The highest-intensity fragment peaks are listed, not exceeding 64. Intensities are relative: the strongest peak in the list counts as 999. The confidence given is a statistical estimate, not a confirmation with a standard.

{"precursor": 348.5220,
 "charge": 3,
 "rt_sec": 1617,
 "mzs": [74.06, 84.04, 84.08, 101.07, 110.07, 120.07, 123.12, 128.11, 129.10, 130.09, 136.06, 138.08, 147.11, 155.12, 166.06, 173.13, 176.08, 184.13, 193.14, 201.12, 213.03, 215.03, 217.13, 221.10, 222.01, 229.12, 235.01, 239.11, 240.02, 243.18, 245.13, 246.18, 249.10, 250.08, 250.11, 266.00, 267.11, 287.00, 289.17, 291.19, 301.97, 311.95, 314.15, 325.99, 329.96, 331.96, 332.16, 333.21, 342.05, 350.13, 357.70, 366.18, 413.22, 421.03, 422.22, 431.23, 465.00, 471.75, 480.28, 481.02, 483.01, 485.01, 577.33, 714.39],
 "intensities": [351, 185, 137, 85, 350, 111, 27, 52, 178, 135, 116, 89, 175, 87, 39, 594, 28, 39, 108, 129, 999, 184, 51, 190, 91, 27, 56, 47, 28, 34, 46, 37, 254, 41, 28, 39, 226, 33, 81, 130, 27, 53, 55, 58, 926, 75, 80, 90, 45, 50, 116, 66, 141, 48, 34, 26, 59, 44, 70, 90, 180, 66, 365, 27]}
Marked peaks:
74.06: y(1)²⁺
84.04: immonium E-H2O
84.08: immonium K-NH3
110.07: immonium H
129.10: y(1)-H2O
130.09: y(1)-NH3
147.11: y(1)
173.13: a(2)
201.12: b(2)
246.18: y(2)
289.17: y(5)²⁺
314.15: int PFS-H2O
332.16: int PFS
333.21: y(3)
357.70: y(6)²⁺
366.18: int VEH
413.22: y(7)-H2O²⁺
422.22: y(7)²⁺
431.23: int PFSV
471.75: y(8)²⁺
480.28: y(4)
577.33: y(5)
714.39: y(6)
Proposed sequence: TVEHPFSVK
Certainty: confident
Chemical formula: C48H74N12O14 | Calculated mass: 1042.5447 Da | Mass error: -0.5 ppm | Cleavages seen: 8 of 8 | Protein match: Alpha-2-macroglobulin-P (A2m, Q6GQT1) | Location: 220-228 | Observed mass: 1042.544 Da | Stretches of unproven order: none

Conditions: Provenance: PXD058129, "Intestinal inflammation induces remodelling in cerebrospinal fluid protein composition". The sample was prepared from Mus musculus. Experimental condition: material: cerebrospinal fluid; extract: ENRICH-iST bead enrichment. enzyme=trypsin. Instrument of acquisition: Q Exactive.